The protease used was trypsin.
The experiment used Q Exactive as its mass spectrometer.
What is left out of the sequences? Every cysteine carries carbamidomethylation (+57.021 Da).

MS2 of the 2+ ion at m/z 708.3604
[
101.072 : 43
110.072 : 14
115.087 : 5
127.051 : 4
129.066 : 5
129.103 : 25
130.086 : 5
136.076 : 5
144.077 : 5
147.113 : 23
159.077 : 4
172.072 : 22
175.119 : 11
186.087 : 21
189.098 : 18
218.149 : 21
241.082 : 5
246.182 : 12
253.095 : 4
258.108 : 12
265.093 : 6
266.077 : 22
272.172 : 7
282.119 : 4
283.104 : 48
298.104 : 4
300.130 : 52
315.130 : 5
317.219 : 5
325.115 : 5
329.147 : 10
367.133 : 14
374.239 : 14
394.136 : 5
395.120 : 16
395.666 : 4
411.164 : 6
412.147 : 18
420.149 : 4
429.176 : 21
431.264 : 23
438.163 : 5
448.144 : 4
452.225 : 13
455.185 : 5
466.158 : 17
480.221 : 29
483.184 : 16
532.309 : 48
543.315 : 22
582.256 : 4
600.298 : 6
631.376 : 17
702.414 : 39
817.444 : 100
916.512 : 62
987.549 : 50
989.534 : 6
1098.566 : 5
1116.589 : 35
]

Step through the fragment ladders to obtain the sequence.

A neutral mass of 1414.706 Da follows from the precursor at m/z 708.3604 with charge 2+.

Reading the y ions from the C-terminus, with water plus a proton (19.018) as the start:
y1 147.113: +128.095 = K
y2 218.149: +71.036 = A
y3 317.219: +99.070 = V
y4 374.239: +57.020 = G
y5 431.264: +57.025 = G
y6 532.309: +101.045 = T
y7 631.376: +99.067 = V
y8 702.414: +71.038 = A
y9 817.444: +115.030 = D
y10 916.512: +99.068 = V
y11 987.549: +71.037 = A
y12 1116.589: +129.040 = E
MH+ - last y ion: 299.12 = a gap, left open

The b series is read from the N-terminus and starts from a proton (1.007):
b2 172.072: +171.065 = perhaps G + N (order unknown)
b3 300.130: +128.058 = Q
b4 429.176: +129.046 = E

From these steps alone: <171.065>QEAVDAVTGGVAK.

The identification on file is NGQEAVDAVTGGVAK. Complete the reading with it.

Gap 171.065 -> NG (171.064)
The peptide's calculated mass is 1414.705 Da.

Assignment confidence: 99%
Labelled peaks: 101.072: Q immonium; 129.103: y1-H2O; 130.086: y1-NH3; 144.077: a2; 147.113: y1; 159.077: int. TG; 172.072: b2; 186.087: int. GQ; 218.149: y2; 258.108: int. QE; 282.119: b3-H2O; 283.104: b3-NH3; 300.130: b3; 315.130: int. GQE; 317.219: y3; 329.147: int. QEA; 374.239: y4; 411.164: b4-H2O; 412.147: b4-NH3; 429.176: b4; 431.264: y5; 483.184: b5-NH3; 532.309: y6; 582.256: b6-NH3; 631.376: y7; 702.414: y8; 817.444: y9; 916.512: y10; 987.549: y11; 1098.566: y12-H2O; 1116.589: y12